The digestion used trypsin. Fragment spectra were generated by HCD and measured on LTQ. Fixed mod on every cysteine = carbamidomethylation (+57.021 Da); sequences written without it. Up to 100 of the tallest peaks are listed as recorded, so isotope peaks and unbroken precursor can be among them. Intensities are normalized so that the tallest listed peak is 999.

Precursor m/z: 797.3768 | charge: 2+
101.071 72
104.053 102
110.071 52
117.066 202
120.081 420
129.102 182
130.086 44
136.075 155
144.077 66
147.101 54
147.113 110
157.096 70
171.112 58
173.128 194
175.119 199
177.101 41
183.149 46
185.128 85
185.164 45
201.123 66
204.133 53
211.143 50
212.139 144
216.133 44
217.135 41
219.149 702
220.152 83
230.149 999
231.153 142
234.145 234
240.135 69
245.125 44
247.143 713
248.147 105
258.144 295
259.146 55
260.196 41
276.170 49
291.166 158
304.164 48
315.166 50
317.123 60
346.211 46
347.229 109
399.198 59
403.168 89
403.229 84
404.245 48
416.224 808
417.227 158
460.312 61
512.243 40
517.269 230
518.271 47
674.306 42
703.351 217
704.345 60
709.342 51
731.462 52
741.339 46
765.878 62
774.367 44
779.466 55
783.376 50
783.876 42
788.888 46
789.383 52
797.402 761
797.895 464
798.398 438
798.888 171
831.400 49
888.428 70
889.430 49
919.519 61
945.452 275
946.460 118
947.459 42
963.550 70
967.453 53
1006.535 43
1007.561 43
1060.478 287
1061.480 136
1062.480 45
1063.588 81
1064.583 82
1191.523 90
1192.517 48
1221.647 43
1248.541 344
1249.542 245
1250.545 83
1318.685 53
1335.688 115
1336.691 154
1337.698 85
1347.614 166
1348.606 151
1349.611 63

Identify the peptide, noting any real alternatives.
* FVVGMDGGQWTPGSR	0.99

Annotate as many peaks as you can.
y1 175.119, y4 416.224, y5 517.269, y6 703.351, y7 831.400, y8 888.428, y9 945.452, y10 1060.478, y11 1191.523, y12 1248.541, y13 1347.614, y13++ 674.306, b2 247.143, b3 346.211, b4 403.229, y2-NH3 245.125, y4-NH3 399.198, a2 219.149, VG-CO internal 129.102, VG internal 157.096, imm. Q 101.071, imm. M 104.053, imm. F 120.081, a2 13C 220.152, b2 13C 248.147, y4 13C 417.227, y5 13C 518.271, y8 13C 889.430, y9 13C 946.460, y9 13C2 947.459, y10 13C 1061.480, y10 13C2 1062.480, y11 13C 1192.517, y12 13C 1249.542, y12 13C2 1250.545, y13 13C 1348.606, y13 13C2 1349.611

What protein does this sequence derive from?
At4g22010 (SKS4, O65449), residues 442 to 456; it is shared, with other genes numbering 1.

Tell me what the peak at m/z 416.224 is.
For m/z 416.224, the assignment is y4: the last 4 residues (PGSR), charge 1+.

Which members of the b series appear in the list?
b2, b3 and b4.